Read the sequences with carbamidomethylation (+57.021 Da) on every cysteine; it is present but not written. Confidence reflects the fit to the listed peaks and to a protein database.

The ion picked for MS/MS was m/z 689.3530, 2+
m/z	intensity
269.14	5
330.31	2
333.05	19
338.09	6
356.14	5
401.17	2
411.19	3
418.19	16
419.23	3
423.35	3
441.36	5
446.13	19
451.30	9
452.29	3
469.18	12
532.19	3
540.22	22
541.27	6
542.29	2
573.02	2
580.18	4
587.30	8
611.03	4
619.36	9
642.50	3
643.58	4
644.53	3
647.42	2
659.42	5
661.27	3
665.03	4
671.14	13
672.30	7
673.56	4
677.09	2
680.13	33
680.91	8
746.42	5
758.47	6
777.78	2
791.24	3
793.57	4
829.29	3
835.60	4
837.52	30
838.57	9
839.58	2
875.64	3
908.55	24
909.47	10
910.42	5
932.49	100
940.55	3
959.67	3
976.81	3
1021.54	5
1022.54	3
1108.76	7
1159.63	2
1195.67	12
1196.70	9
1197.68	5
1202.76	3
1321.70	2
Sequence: SMNIPTFPMLAR
Estimated confidence: 0.95
Modified residues: none; Theoretical neutral mass: 1376.6945 Da; Precursor mass error: -2.2 ppm; Explained intensity: 38%; Order not fixed by the main ion series: S1-M2, P5-F7, P8-R12
Explained peaks: 333.05 -> b3, 418.19 -> a4 or y7++, 446.13 -> b4, 587.30 -> y5, 680.13 -> prec-H2O++, 791.24 -> b7, 932.49 -> y8, 1159.63 -> y10

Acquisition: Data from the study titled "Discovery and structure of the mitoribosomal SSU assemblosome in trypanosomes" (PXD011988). The material is from Trypanosoma brucei brucei TREU927. Digestion protease: trypsin. Spectra were acquired on LTQ Orbitrap Elite. Fragment m/z values are accurate only to about 0.5.